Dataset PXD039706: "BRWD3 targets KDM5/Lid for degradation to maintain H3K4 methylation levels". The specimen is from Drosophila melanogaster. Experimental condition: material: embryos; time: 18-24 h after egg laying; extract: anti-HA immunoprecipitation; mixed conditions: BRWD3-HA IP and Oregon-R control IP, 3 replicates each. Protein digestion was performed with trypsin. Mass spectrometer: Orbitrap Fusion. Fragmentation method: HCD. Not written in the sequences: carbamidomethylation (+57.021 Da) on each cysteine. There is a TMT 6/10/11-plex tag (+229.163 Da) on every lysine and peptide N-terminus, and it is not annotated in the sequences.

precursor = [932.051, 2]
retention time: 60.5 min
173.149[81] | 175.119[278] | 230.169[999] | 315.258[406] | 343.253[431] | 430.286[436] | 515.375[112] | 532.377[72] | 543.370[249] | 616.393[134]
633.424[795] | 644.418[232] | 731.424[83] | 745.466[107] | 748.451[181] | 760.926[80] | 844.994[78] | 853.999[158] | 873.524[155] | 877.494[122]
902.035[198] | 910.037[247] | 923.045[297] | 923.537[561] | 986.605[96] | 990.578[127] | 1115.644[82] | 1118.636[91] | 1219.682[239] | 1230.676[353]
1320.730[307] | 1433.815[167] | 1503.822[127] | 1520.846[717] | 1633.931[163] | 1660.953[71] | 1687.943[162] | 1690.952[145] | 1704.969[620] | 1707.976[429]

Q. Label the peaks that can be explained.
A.
175.119,y1 +R
532.377,y2 +K
633.424,y3 +T
748.451,y4 +D
877.494,y5 +E
990.578,y6 +L
1118.636,y7 +Q
1219.682,y8 +T
1320.730,y9 +T
1433.815,y10 +L
1520.846,y11 +S
760.926,y11^2
343.253,b1 +I
430.286,b2 +S
543.370,b3 +L
644.418,b4 +T
745.466,b5 +T
873.524,b6 +Q
986.605,b7 +L
1115.644,b8 +E
1230.676,b9 +D
844.994,b11^2 +TK
616.393,y3-17
731.424,y4-17
1503.822,y11-17
315.258,a1
515.375,a3
923.045,precursor-18^2
923.537,precursor-17^2
230.169,tag ion

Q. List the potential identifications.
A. ISLTTQLEDTKR
Conf.: confident

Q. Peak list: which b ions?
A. b1, b2, b3, b4, b5, b6, b7, b8, b9 and b11.